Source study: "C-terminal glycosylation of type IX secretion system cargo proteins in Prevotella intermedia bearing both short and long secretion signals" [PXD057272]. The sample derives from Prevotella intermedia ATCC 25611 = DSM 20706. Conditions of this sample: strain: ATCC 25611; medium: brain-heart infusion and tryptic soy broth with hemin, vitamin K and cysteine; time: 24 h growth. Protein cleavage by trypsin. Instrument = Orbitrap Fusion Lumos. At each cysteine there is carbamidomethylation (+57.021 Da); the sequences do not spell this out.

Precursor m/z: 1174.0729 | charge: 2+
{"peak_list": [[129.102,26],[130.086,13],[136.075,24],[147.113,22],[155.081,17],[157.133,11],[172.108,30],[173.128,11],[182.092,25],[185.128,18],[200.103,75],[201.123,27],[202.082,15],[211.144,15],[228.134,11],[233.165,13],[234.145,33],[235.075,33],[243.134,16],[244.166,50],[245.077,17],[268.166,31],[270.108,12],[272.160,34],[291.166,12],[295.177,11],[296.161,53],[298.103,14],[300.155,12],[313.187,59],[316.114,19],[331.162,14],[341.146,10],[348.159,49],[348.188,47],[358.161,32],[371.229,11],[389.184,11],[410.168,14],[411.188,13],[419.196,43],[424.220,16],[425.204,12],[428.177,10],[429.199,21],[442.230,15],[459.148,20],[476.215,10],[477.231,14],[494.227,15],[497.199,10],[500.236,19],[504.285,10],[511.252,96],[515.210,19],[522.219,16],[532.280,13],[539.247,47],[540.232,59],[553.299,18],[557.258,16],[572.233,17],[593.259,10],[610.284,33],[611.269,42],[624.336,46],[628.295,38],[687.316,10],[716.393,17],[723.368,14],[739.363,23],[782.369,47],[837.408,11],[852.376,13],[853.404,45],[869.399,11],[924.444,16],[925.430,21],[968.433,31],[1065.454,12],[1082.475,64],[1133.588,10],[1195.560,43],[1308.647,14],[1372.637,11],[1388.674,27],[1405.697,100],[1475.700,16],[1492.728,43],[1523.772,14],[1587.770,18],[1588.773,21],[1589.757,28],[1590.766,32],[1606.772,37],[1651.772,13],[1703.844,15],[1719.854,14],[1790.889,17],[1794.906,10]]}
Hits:
#1 QAIEDALNSPLLNDNDIYNSK | 99%
Mods: none | Error: -1.1 ppm | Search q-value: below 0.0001 | From protein: Cell division protein FtsZ (ftsZ, A0A1P8JI24) | Observed mass: 2346.131 Da | Order not shown by the fragments: Q1-A2
Peak annotations: 1405.697 [y12], 511.252 [y4], 200.103 [b2], 1082.475 [y9], 313.187 [b3], 540.232 [b5-NH3], 296.161 [b3-NH3], 348.188 [y3], 539.247 [b5-H2O], 624.336 [y5], 853.404 [y7], 1492.728 [y13], 1195.560 [y10], 611.269 [b6-NH3], 628.295 [b6], 1606.772 [y14], 234.145 [y2], 610.284 [b6-H2O], 358.161 [internal IED], 1590.766 [b15-H2O], 968.433 [y8], 172.108 [a2], 1589.757 [y14-NH3], 1388.674 [y12-NH3], 129.102 [y1-H2O], 182.092 [b2-H2O], 136.075 [Imm-Y], 739.363 [y6], 147.113 [y1], 429.199 [internal AIED], 925.430 [b9-NH3], 1588.773 [y14-H2O], 459.148 [internal NDND], 316.114 [internal EDA], 553.299 [internal PLLND], 185.128 [internal AI], 245.077 [internal ED], 1790.889 [y16], 243.134 [internal IE], 424.220 [b4-H2O], 557.258 [b5], 1475.700 [y13-NH3], 924.444 [b9-H2O], 211.144 [internal PL], 202.082 [internal NS], 442.230 [b4], 494.227 [y4-NH3], 331.162 [y3-NH3], 298.103 [internal EDA-H2O], 1308.647 [y11], 723.368 [b7-H2O], 1719.854 [y15], 130.086 [y1-NH3], 425.204 [b4-NH3], 1065.454 [y9-NH3], 300.155 [internal DAL], 295.177 [b3-H2O], 228.134 [internal LN], 157.133 [internal AI-CO], 837.408 [b8-H2O]